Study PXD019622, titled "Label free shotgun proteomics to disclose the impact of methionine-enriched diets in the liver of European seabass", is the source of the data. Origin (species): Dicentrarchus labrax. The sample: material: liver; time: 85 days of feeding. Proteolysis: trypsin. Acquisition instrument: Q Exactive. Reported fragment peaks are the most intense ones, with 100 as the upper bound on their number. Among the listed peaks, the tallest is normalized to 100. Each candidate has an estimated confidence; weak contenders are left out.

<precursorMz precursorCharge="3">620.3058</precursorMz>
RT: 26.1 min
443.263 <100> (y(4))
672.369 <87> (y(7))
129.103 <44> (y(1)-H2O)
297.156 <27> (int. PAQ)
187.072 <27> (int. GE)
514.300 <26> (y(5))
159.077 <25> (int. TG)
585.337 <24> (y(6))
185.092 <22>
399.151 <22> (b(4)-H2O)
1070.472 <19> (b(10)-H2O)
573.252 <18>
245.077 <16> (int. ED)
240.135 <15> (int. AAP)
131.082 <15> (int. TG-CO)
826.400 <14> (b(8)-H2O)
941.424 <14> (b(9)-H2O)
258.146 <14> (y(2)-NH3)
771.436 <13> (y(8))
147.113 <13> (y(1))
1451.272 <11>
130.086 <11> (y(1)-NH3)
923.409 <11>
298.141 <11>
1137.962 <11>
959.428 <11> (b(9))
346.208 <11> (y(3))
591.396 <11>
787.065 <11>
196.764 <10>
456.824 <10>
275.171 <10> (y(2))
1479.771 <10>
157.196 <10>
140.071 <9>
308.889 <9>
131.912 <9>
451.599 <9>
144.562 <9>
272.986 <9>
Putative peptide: ETGEVKAEDEVSAAPAQK (prob. 99%)
Elemental formula: C77H127N21O32; Intensity explained: 74%; Cleavages seen: 9 of 17; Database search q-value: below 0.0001; Species: Dicentrarchus labrax